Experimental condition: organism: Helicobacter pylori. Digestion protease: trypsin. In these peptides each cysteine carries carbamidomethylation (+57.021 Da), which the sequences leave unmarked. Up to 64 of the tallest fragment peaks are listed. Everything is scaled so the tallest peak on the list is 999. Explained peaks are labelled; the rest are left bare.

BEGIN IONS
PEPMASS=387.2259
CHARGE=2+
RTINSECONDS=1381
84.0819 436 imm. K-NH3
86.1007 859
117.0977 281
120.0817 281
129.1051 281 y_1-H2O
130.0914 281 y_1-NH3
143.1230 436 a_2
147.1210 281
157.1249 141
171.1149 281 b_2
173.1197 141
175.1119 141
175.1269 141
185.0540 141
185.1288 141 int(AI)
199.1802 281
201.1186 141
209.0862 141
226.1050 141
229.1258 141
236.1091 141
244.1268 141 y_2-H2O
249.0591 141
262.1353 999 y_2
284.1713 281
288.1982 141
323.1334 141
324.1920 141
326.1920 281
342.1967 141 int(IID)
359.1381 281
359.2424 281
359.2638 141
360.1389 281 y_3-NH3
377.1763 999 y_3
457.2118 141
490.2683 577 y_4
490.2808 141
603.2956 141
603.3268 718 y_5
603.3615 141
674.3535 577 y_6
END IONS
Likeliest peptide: VAIIDDK
Posterior probability: 0.99
Theoretical neutral mass: 772.4331 Da
Error: +5.4 ppm
Intensity explained: 52%
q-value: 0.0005
Measured neutral mass: 772.437 Da
Order not shown by the fragments: D6-K7